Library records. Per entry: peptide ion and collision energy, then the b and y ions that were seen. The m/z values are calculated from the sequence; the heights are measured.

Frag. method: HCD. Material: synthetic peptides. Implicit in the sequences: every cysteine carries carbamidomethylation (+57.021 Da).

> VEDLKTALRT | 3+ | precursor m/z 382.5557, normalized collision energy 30
120.066=1 y1; 229.118=12 b2; 276.167=4 y2; 344.145=10 b3;
345.219=19 y6(2+); 389.251=14 y3; 401.761=16 y7(2+); 459.274=15 y8(2+);
460.288=46 y4; 523.796=28 y9(2+); 561.336=100 y5; 689.430=28 y6;
802.515=5 y7

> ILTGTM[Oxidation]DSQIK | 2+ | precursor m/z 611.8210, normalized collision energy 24
147.113=7 y1; 227.175=57 b2; 260.197=4 y2; 328.223=13 b3;
385.245=1 b4; 388.255=1 y3; 419.702=4 y7(2+); 448.213=2 y8(2+);
475.287=6 y4; 486.292=1 b5; 498.737=95 y9(2+); 555.279=23 y10(2+);
590.314=5 y5; 737.350=8 y6; 748.355=1 b7; 838.398=8 y7;
895.419=32 y8; 963.445=2 b9; 996.467=100 y9; 1076.529=2 b10;
1109.551=7 y10

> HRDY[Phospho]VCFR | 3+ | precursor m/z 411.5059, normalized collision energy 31
147.587=17 b2(2+); 175.119=26 y1; 205.101=35 b3(2+); 241.613=3 y3(2+);
291.147=1 y4(2+); 294.167=5 b2; 322.187=28 y2; 326.616=58 b4(2+);
376.150=9 b5(2+); 409.194=32 b3; 456.165=5 b6(2+); 482.218=100 y3;
548.226=47 y7(2+); 581.286=19 y4; 652.224=26 b4; 751.292=11 b5;
824.316=10 y5; 911.323=2 b6; 939.343=8 y6

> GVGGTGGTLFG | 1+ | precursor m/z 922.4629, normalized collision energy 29
157.097=9 b2; 214.119=9 b3; 223.108=48 y2; 271.140=13 b4;
336.192=22 y3; 372.188=43 b5; 429.209=22 b6; 437.239=9 y4;
486.231=26 b7; 587.278=52 b8; 652.330=22 y7; 700.362=100 b9;
709.352=17 y8; 766.373=74 y9; 847.431=78 b10

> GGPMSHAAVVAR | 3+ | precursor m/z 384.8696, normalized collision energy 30
115.050=25 b2; 173.116=2 y3(2+); 175.119=61 y1; 212.103=10 b3;
246.156=25 y2; 345.224=74 y3; 362.217=78 y7(2+); 405.733=54 y8(2+);
444.293=82 y4; 471.253=75 y9(2+); 515.330=100 y5; 519.779=29 y10(2+);
586.367=100 y6; 709.309=4 b8; 723.426=17 y7; 810.458=25 y8;
941.499=8 y9

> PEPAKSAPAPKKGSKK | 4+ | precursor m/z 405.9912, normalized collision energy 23
147.113=8 y1; 227.103=34 b2; 262.147=6 b5(2+); 274.182=7 y5(2+);
305.663=3 b6(2+); 314.203=16 y9(3+); 324.155=2 b3; 337.882=2 y10(3+);
341.182=14 b7(2+); 358.870=2 b11(3+); 366.893=5 y11(3+); 386.756=6 y7(2+);
395.193=10 b4; 401.568=5 b12(3+); 409.591=2 y12(3+); 419.261=9 y4;
422.274=2 y8(2+); 425.227=2 b9(2+); 433.270=1 y13(3+); 465.621=100 y14(3+);
470.801=55 y9(2+); 473.753=1 b10(2+); 492.284=15 b15(3+); 506.319=8 y10(2+);
508.635=8 y15(3+); 523.287=6 b5; 537.801=2 b11(2+); 547.356=4 y5;
549.835=23 y11(2+); 613.883=4 y12(2+); 649.401=1 y13(2+); 681.357=2 b7;
772.504=2 y7

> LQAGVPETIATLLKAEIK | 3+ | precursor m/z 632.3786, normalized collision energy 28
147.113=2 y1; 242.150=37 b2; 260.197=7 y2; 313.187=7 b3;
370.208=2 b4; 460.277=3 y4; 469.277=5 b5; 588.372=3 y5;
600.882=2 y11(2+); 701.456=3 y6; 713.929=100 y13(2+); 763.464=5 y14(2+);
791.974=17 y15(2+); 814.540=2 y7; 827.493=71 y16(2+); 891.522=2 y17(2+);
915.587=4 y8; 986.624=6 y9; 1099.708=2 y10; 1200.756=2 y11;
1426.852=3 y13

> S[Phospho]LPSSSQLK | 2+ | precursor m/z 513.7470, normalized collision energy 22
147.113=1 y1; 281.090=4 b2; 373.706=100 y7(2+); 475.287=1 y4;
562.320=2 y5; 649.352=5 y6; 746.404=41 y7

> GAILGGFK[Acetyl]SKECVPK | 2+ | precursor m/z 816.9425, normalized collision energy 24
242.150=38 b3; 244.166=100 y2; 355.234=7 b4; 469.277=8 b6;
611.318=7 y10(2+); 639.829=25 y11(2+); 696.371=62 y12(2+); 752.913=10 y13(2+);
786.451=6 b8; 847.434=18 y7; 1130.620=9 b11; 1221.630=9 y10;
1278.651=54 y11; 1389.719=77 b13; 1391.735=8 y12

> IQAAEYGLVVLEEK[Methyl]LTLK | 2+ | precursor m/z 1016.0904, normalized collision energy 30
242.150=55 b2; 313.187=55 b3; 384.224=17 b4; 513.267=13 b5;
676.330=12 b6; 733.352=15 b7; 745.482=13 y6; 759.961=13 y13(2+);
874.524=18 y7; 895.519=48 y16(2+); 945.504=16 b9; 959.548=16 y17(2+);
987.608=63 y8; 1086.677=85 y9; 1185.745=66 y10; 1298.829=19 y11;
1355.851=100 y12; 1518.914=73 y13; 1647.957=30 y14

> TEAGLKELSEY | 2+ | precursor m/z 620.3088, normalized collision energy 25
182.081=77 y1; 231.098=100 b2; 302.135=18 b3; 311.124=9 y2;
359.156=7 b4; 398.156=10 y3; 421.735=1 b8(2+); 465.251=2 b9(2+);
472.240=10 b5; 505.264=2 y9(2+); 511.240=2 y4; 529.772=9 b10(2+);
600.335=2 b6; 640.282=2 y5; 729.378=11 b7; 768.377=27 y6;
842.462=27 b8; 881.461=7 y7; 929.494=28 b9; 938.483=32 y8;
1009.520=90 y9; 1058.536=42 b10; 1138.563=2 y10

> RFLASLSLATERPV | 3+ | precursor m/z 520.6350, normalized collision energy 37
118.086=5 y1; 215.139=23 y2; 288.169=2 b5(2+); 301.169=4 y5(2+);
304.177=2 b2; 344.711=1 b6(2+); 371.240=17 y3; 388.227=4 b7(2+);
417.261=6 b3; 488.298=21 b4; 500.283=27 y4; 575.330=57 b5;
601.330=85 y5; 672.367=100 y6; 673.383=27 b12(2+); 688.414=33 b6;
775.446=55 b7; 785.452=23 y7; 872.484=18 y8; 888.530=11 b8;
959.567=3 b9